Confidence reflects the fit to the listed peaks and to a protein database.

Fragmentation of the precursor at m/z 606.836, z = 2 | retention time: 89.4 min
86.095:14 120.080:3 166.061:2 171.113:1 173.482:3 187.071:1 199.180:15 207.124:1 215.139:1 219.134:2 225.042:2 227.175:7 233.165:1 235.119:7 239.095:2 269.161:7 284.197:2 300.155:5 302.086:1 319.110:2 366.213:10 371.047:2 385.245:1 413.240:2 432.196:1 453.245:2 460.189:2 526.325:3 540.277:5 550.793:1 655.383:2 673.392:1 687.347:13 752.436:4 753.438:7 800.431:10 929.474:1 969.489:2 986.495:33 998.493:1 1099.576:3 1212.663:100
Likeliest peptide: LLGELFSSPHL (almost certain)
Mods: none; Molecular formula: C57H89N13O16; Theoretical neutral mass: 1211.6550 Da; Matched intensity: 87%; Backbone bonds with an ion: 9 of 10; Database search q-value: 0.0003; Protein: HAUS augmin-like complex subunit 7 (HAUS7, Q99871); Protein's organism: Homo sapiens; Observed mass: 1211.657 Da; Residues the ladder does not order: H10-L11
Identified fragments: 269.161 [y2]; 366.213 [y3]; 453.245 [y4]; 540.277 [y5]; 687.347 [y6]; 800.431 [y7]; 929.474 [y8]; 986.495 [y9]; 1099.576 [y10]; 227.175 [b2]; 284.197 [b3]; 413.240 [b4]; 526.325 [b5]; 673.392 [b6]; 655.383 [b6-18]; 199.180 [a2]; 385.245 [a4]; 1212.663 [precursor]; 171.113 [internal-LG]; 187.071 [internal-GE]; 207.124 [internal-PH-28]; 235.119 [internal-PH]; 300.155 [internal-LGE]; 86.095 [imm. L/I]; 120.080 [imm. F]

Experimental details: Sample organism: Homo sapiens. Sample conditions: run type: fraction series; strain: SK-N-MC expressing HLA-A*02:01; material: cells; health: Ewing sarcoma; treatment: untreated; extract: HLA class I peptides (bb7.2 immunoprecipitation); fraction: 7. Digestion: none; peptides measured without protease treatment. The mass spectrometer used for acquisition was Orbitrap Fusion.